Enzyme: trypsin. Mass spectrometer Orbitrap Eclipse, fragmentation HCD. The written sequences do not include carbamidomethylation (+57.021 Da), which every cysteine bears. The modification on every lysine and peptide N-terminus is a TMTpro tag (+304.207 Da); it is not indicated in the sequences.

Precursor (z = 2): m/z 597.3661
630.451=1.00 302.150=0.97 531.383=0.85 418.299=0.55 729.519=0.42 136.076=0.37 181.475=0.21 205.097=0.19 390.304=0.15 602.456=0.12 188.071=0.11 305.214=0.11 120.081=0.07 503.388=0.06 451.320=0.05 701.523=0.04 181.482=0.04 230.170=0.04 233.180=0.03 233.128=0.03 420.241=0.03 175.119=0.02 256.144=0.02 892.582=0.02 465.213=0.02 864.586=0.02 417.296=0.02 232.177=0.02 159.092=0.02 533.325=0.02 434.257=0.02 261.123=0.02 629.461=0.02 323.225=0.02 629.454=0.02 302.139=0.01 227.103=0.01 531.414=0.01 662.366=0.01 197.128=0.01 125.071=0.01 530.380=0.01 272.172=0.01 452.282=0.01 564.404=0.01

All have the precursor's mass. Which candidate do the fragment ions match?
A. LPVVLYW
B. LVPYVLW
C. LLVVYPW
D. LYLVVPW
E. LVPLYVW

C, namely LLVVYPW. Matches (b and y ions) = 2 for A, 2 for B, 8 for C, 4 for D and 2 for E.

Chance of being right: 98%
Peak identities:
immonium Y 136.076
immonium W 159.092
y1 205.097
internal-YP-CO 233.128
internal-YP 261.123
y2 302.150
tag ion 305.214
a1 390.304
b1 418.299
y3 465.213
a2 503.388
b2 531.383
a3 602.456
b3 630.451
a4 701.523
b4 729.519
a5 864.586
b5 892.582